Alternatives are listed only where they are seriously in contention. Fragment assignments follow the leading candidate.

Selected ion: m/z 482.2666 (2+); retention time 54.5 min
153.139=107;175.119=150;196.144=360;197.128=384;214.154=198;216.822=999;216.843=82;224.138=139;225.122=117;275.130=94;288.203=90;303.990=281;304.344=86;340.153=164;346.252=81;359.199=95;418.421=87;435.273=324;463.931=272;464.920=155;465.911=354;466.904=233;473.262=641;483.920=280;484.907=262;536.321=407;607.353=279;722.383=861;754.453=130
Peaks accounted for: y1 (175.119); y2 (288.203); y3 (435.273); y4 (536.321); y5 (607.353); y6 (722.383); b2-H2O (224.138); b2-NH3 (225.122); b3-NH3 (340.153); a2 (214.154); precursor-H2O 2+ (473.262)
Likeliest peptide: QIDATFIR
Assignment confidence: very high, 99%
Formula: C43H70N12O13
Monoisotopic mass: 962.5185 Da
Share of listed intensity explained: 44%
Cleavages seen: 6 of 7
Species: Danio rerio

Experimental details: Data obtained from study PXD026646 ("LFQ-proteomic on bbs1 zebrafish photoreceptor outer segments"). The sample was obtained from Danio rerio. Conditions of this sample: material: photoreceptor outer segments (retina); genotype: wild type sibling; time: adult, 5 months; extract: sucrose gradient enriched outer segments. The digestion used trypsin. Acquisition details: instrument Q Exactive HF, fragmentation HCD.